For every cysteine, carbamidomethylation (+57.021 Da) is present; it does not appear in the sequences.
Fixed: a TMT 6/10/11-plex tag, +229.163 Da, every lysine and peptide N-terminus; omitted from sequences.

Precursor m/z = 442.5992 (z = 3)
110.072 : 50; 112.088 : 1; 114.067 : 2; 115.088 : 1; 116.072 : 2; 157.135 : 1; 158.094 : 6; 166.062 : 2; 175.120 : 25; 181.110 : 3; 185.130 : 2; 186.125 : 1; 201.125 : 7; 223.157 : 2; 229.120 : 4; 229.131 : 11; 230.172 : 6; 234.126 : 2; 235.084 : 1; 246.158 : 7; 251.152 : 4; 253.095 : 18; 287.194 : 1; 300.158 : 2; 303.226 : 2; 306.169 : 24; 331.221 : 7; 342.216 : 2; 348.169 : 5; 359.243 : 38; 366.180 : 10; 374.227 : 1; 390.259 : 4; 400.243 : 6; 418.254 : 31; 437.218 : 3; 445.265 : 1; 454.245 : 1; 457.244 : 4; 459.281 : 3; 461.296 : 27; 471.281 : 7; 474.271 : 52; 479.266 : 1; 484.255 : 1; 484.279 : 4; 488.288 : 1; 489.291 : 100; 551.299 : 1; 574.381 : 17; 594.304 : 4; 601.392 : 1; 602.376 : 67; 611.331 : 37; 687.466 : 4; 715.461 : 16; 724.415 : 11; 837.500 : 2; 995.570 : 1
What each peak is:
mz,ion
175.120,y1
246.158,y2
359.243,y3
474.271,y4
611.331,y5
306.169,y5++
724.415,y6
837.500,y7
995.570,y9
331.221,b1
418.254,b2
489.291,b3
602.376,b4
715.461,b5
484.279,b7++
158.094,y1-NH3
229.131,y2-NH3
342.216,y3-NH3
457.244,y4-NH3
594.304,y5-NH3
400.243,b2-H2O
471.281,b3-H2O
303.226,a1
390.259,a2
461.296,a3
574.381,a4
687.466,a5
157.135,int AL-CO
185.130,int AL
201.125,int DI-CO
223.157,int LH-CO
229.120,int DI
251.152,int LH
253.095,int HD
300.158,int DIA
366.180,int LHD
437.218,int HDIA
479.266,int LLHD
110.072,immonium H
112.088,immonium R-NH3
230.172,tag ion
Best hit: TSALLHDIAR [0.99]
Calculated monoisotopic mass: 1324.7666 Da | Error: +6.9 ppm | Cleavages seen: 9 of 9 | Protein match: Metal dependent phosphohydrolase (Dhaf_3139, B8G0A1) | Organism: Desulfitobacterium hafniense | Observed mass: 1324.776 Da | Order not fixed by the main ion series: none

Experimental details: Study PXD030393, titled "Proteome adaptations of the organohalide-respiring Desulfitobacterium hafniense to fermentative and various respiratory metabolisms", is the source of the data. Sample species: Desulfitobacterium hafniense DCB-2. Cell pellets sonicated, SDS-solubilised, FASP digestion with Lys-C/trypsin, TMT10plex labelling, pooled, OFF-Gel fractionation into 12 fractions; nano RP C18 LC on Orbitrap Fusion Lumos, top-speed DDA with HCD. The peptides come from proteins digested with trypsin. Spectra from Orbitrap Fusion Lumos, fragmentation method HCD.